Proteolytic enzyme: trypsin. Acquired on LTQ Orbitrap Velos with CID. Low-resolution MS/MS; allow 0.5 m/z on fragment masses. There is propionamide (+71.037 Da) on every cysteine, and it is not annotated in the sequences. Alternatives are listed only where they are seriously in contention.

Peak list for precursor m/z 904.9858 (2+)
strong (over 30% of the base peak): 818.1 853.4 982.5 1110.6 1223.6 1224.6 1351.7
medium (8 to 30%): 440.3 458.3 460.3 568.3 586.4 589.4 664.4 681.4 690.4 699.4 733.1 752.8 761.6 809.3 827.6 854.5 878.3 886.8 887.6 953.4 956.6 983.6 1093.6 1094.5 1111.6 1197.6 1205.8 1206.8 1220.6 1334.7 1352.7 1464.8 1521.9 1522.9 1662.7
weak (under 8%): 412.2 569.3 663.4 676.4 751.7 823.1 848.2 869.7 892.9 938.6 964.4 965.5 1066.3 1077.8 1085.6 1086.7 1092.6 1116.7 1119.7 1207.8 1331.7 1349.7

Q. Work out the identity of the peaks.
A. [(460.3, "y4"), (589.4, "y5"), (690.4, "y6"), (853.4, "y7"), (982.5, "y8"), (1110.6, "y9"), (1223.6, "y10"), (1351.7, "y11"), (676.4, "y11^2"), (1464.8, "y12"), (733.1, "y12^2"), (1521.9, "y13"), (761.6, "y13^2"), (818.1, "y14^2"), (458.3, "b5"), (586.4, "b6"), (699.4, "b7"), (827.6, "b8"), (956.6, "b9"), (1119.7, "b10"), (1220.6, "b11"), (1349.7, "b12"), (964.4, "y8-H2O"), (1092.6, "y9-H2O"), (1093.6, "y9-NH3"), (1334.7, "y11-NH3"), (440.3, "b5-H2O"), (568.3, "b6-H2O"), (681.4, "b7-H2O"), (938.6, "b9-H2O"), (1331.7, "b12-H2O"), (854.5, "y7 M+1"), (983.6, "y8 M+1"), (1111.6, "y9 M+1"), (1224.6, "y10 M+1"), (1352.7, "y11 M+1"), (1522.9, "y13 M+1")]

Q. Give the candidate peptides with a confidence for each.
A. SSIGLQLQEYTESLLK (99%)

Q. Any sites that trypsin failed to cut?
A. None.

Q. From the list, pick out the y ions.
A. y4, y5, y6, y7, y8, y9, y10, y11, y12, y13 and y14.

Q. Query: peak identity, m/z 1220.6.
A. For m/z 1220.6, the assignment is b11: the first 11 residues (SSIGLQLQEYT), charge 1+.